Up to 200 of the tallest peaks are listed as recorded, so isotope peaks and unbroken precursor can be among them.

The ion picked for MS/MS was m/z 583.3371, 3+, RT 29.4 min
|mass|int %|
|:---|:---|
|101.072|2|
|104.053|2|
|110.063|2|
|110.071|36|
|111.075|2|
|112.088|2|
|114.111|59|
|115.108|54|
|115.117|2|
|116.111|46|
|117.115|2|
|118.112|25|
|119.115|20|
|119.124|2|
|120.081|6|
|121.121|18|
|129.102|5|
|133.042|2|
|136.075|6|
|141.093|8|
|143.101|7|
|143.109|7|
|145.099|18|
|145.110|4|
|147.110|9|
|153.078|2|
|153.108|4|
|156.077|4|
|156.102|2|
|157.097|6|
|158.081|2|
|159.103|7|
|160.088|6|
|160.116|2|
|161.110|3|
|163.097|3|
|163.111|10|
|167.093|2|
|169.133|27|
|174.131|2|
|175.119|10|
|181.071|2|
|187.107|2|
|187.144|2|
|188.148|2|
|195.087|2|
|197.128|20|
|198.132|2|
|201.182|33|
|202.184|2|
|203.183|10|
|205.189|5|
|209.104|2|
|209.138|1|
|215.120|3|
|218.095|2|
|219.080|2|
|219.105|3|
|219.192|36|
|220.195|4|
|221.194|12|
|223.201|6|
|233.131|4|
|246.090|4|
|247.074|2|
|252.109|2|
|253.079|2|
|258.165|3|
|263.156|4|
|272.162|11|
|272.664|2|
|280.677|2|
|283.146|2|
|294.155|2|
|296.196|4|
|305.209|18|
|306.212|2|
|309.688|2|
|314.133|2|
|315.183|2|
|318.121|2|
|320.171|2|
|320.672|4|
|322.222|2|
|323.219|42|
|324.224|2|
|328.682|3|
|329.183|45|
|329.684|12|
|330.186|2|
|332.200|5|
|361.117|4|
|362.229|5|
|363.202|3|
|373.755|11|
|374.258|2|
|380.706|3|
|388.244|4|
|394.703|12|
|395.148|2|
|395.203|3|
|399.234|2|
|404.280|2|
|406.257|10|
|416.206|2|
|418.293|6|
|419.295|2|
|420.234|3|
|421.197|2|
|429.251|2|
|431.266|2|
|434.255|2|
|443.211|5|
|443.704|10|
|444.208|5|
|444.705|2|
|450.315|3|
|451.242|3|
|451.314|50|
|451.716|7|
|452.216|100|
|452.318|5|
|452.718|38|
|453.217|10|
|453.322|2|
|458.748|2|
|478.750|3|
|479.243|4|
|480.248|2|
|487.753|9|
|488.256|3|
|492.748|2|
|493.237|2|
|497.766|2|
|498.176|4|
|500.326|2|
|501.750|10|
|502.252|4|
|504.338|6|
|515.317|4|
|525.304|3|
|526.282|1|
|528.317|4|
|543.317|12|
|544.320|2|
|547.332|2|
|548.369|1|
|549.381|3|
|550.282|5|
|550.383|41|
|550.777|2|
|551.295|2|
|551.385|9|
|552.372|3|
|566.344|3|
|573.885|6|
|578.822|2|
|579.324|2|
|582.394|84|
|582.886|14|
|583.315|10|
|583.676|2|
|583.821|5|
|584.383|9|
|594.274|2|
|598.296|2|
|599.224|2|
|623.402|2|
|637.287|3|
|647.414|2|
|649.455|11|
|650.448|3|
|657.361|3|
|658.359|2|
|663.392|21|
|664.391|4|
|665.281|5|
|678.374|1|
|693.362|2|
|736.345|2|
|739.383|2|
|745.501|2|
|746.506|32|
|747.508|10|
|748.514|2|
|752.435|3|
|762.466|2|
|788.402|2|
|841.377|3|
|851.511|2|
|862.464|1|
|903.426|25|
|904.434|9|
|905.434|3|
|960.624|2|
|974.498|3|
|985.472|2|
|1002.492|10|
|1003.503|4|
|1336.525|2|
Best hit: [iTRAQ8plex]-THNMDVPVVK[iTRAQ8plex] - 99%
Calculated mass: 1746.9912 Da
Precursor error: -1.0 ppm
Share of listed intensity explained: 58%
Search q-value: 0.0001
Source protein: Eukaryotic translation initiation factor 5A (C7M84_016357, M9WSX9)
Ions assigned: [(452.22, "b_5(2+)"), (114.11, "reporter ion"), (115.11, "reporter ion"), (451.31, "y_1"), (116.11, "reporter ion"), (329.18, "b_3(2+)"), (550.38, "y_2"), (452.72, "b_5(2+) iso1"), (110.07, "immonium H"), (746.51, "y_4"), (169.13, "VP-CO internal"), (118.11, "reporter ion"), (903.43, "b_5"), (119.12, "reporter ion"), (197.13, "VP internal"), (121.12, "reporter ion"), (305.21, "intact tag"), (329.68, "b_3(2+) iso1"), (394.70, "b_4(2+)"), (543.32, "b_2"), (373.76, "y_4(2+)"), (272.16, "b_2(2+)"), (649.46, "y_3"), (747.51, "y_4 iso1"), (501.75, "b_6(2+)"), (1002.49, "b_6"), (453.22, "b_5(2+) iso2"), (443.70, "b_5-NH3(2+)"), (406.26, "b_1"), (904.43, "b_5 iso1"), (551.39, "y_2 iso1"), (452.32, "y_1 iso1"), (443.21, "b_5-H2O(2+)"), (550.28, "b_7(2+)"), (444.21, "b_5-NH3(2+) iso1"), (1003.50, "b_6 iso1"), (498.18, "HNMD internal"), (246.09, "NM internal"), (502.25, "b_6(2+) iso1"), (263.16, "b_2-H2O(2+)"), (320.67, "b_3-NH3(2+)"), (296.20, "VPV internal"), (361.12, "NMD internal"), (515.32, "a_2"), (525.30, "b_2-H2O"), (974.50, "a_6"), (905.43, "b_5 iso2"), (657.36, "b_3"), (395.20, "b_4(2+) iso1"), (252.11, "HN internal"), (492.75, "b_6-H2O(2+)"), (219.08, "MD-CO internal"), (111.08, "immonium H iso1"), (493.24, "b_6-NH3(2+)"), (544.32, "b_2 iso1"), (104.05, "immonium M"), (788.40, "b_4"), (117.12, "reporter ion"), (198.13, "VP internal iso1"), (115.12, "reporter ion"), (272.66, "b_2(2+) iso1"), (985.47, "b_6-NH3"), (330.19, "b_3(2+) iso2"), (658.36, "b_3 iso1"), (247.07, "MD internal"), (453.32, "y_1 iso2"), (218.10, "NM-CO internal"), (374.26, "y_4(2+) iso1"), (444.71, "b_5-NH3(2+) iso2"), (306.21, "intact tag iso1"), (748.51, "y_4 iso2")]

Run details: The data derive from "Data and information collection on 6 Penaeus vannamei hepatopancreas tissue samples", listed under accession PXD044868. Source organism: Penaeus vannamei. The sample: material: hepatopancreas; treatment: white spot syndrome virus infection; time: 12 h post infection. The peptides result from digestion with trypsin. Data were collected on Q Exactive HF.